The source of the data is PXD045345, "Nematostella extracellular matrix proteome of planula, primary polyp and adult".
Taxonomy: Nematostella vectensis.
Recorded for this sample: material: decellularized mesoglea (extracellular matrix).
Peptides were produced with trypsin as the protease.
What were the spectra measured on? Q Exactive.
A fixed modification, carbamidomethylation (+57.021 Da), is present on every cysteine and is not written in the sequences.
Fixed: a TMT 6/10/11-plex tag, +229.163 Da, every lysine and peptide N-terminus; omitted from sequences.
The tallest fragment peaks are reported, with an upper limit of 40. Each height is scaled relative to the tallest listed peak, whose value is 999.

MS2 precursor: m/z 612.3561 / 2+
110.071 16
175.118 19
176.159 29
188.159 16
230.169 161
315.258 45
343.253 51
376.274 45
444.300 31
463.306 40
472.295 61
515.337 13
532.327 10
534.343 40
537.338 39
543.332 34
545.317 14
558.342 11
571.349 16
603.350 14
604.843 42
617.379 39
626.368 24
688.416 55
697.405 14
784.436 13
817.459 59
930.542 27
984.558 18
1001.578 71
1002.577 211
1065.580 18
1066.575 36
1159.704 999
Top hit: LEAM(ox)ASK (confidence 99%)
Chemical formula: C47[13C]8H96N10[15N]2O16S
Theoretical neutral mass: 1222.6997 Da
Precursor mass error: -1.7 ppm
Explained intensity: 32%
Fragment matches: 230.17 (whole tag); 472.30 (b2); 817.46 (y6-CH4SO); 688.42 (y5-CH4SO); 343.25 (b1); 315.26 (a1); 376.27 (y1); 463.31 (y2); 534.34 (y3); 617.38 (y4-CH4SO); 543.33 (b3); 444.30 (a2); 626.37 (b4-CH4SO); 697.41 (b5-CH4SO); 603.35 (precursor-H2O++); 515.34 (a3); 784.44 (b6-CH4SO)